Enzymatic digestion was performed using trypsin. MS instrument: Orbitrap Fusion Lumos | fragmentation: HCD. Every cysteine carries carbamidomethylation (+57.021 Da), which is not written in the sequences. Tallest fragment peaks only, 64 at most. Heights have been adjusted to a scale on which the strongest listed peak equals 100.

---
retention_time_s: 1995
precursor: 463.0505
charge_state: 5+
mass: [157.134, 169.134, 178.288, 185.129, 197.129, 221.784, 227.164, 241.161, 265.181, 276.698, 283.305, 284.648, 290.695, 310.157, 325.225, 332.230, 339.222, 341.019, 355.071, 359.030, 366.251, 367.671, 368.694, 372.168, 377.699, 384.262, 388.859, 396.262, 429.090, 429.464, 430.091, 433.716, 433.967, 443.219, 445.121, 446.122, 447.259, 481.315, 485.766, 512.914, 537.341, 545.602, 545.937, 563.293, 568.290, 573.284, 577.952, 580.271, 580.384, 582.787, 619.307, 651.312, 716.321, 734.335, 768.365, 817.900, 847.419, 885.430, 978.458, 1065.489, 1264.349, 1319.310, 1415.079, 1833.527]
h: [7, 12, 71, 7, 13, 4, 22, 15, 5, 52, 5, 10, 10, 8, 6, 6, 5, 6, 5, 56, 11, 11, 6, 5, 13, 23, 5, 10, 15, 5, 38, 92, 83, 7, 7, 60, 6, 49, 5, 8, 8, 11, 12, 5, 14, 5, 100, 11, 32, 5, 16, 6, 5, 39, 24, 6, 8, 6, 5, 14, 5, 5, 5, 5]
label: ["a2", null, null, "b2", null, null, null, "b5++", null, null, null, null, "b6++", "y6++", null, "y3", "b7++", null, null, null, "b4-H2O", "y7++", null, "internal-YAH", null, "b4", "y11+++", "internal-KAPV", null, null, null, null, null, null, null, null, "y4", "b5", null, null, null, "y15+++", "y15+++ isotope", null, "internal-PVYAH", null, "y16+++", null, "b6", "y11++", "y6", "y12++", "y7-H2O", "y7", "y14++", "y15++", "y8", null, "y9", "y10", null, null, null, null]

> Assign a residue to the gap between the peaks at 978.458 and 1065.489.
Taking the difference yields 87.031, in agreement with serine (S), residue mass 87.032.

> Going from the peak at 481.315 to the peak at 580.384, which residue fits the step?
Taking the difference yields 99.069, in agreement with valine (V), residue mass 99.068.

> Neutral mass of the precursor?
A neutral mass of 2310.216 Da follows from (m/z − 1.00728) × 5.

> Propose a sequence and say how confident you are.
ALKAPVPVYAHVSMIN(deam)GDDGKK (99%)

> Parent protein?
Glutamate--tRNA ligase (gltX, Q8XBN2), residues 216 to 237.

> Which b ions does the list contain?
b2, b4, b5, b6 and b7.

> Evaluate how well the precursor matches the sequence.
The computed m/z is 463.0481; the error is therefore +5.1 ppm.